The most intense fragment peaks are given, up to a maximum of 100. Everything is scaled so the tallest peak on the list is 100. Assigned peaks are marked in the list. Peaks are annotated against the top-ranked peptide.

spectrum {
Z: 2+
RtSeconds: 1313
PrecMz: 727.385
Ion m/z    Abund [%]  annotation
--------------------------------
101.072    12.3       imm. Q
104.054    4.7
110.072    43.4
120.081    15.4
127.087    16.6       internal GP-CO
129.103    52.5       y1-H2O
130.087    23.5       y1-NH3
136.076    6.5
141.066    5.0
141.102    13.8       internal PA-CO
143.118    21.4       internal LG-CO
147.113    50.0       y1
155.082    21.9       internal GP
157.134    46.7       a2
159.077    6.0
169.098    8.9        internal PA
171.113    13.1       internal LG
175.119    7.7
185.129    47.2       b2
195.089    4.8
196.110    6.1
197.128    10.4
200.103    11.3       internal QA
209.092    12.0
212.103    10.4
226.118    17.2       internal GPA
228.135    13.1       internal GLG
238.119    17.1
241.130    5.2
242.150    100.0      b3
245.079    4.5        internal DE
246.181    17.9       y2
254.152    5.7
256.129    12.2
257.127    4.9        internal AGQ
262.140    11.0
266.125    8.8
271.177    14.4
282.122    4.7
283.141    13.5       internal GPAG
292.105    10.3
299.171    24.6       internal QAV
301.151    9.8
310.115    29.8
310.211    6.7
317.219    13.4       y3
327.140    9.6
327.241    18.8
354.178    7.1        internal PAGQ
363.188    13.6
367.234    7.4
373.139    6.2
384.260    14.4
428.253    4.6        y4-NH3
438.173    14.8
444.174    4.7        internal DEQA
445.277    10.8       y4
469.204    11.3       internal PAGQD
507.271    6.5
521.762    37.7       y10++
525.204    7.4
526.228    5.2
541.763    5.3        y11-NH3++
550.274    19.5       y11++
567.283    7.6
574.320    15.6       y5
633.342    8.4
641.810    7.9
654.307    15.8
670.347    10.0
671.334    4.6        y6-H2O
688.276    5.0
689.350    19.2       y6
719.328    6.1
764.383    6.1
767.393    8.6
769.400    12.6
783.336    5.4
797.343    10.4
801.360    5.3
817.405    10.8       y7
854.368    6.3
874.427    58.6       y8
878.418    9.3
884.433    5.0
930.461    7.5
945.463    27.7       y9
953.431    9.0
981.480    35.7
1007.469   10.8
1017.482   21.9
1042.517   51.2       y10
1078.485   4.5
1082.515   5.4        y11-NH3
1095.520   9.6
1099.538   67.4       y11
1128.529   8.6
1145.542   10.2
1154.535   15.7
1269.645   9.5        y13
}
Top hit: ALGLGPAGQDEQAVK, 0.99
Chemical formula: C62H104N18O22
Monoisotopic mass: 1452.7573 Da
Bonds covered: 13 of 14
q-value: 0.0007
Observed mass: 1452.755 Da
Order not shown by the fragments: A1-L2

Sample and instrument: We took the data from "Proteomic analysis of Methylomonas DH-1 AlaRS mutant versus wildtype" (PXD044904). Sample organism: Methylomonas sp. The study asks why a single-point mutation (L219M) in alanyl-tRNA synthetase raises lactate tolerance in the methanotroph Methylomonas sp. DH-1. Whole-cell proteomes of strains carrying wild-type AlaRS or AlaRS L219M were compared under normal growth and lactate stress. Cell lysate proteins (100 µg) in TEAB reduced with DTT, alkylated with IAA, trypsin-digested, desalted on Oasis HLB; nanoLC on PepMap C18 50 cm, 130 min gradient; Q Exactive Plus positive mode, data-dependent top 12. The enzyme used for digestion was trypsin. Setup: Q Exactive Plus, HCD.